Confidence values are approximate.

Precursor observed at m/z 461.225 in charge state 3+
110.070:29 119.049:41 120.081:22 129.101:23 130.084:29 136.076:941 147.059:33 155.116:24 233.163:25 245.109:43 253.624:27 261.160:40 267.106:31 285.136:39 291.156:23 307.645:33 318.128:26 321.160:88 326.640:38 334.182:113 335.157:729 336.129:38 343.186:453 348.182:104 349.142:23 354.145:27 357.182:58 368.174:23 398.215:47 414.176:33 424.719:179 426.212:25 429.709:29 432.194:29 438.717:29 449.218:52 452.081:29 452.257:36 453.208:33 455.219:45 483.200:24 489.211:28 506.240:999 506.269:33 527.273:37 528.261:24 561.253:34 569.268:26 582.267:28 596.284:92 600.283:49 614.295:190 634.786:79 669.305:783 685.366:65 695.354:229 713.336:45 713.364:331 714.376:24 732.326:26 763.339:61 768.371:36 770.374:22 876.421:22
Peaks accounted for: 506.240 -> y4+; 136.076 -> immonium Y; 669.305 -> y5+; 335.157 -> y5++; 713.364 -> b6+; 695.354 -> b6-H2O+; 614.295 -> b5+; 348.182 -> b6-H2O++; 596.284 -> b5-H2O+; 321.160 -> y2+; 634.786 -> y10++; 685.366 -> a6+; 357.182 -> b6++; 449.218 -> y3+; 398.215 -> b3+; 455.219 -> prec-H2O+++; 245.109 -> y4-NH3++; 261.160 -> b2+; 285.136 -> internal FH; 326.640 -> y5-NH3++; 768.371 -> y6+; 561.253 -> y9++; 453.208 -> internal HESV; 414.176 -> internal FHE; 267.106 -> internal HE; 429.709 -> b7-H2O++; 432.194 -> y3-NH3+; 110.070 -> immonium H; 130.084 -> y1-NH3+; 438.717 -> b7++; 489.211 -> y4-NH3+; 253.624 -> y4++; 233.163 -> a2+; 129.101 -> y1-H2O+; 876.421 -> b7+; 120.081 -> immonium F
Putative peptide: IFHESVYGQC[+71.0371]K
Confidence: moderate, 75%

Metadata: Proteolytic enzyme: trypsin. Precursors were fragmented using HCD.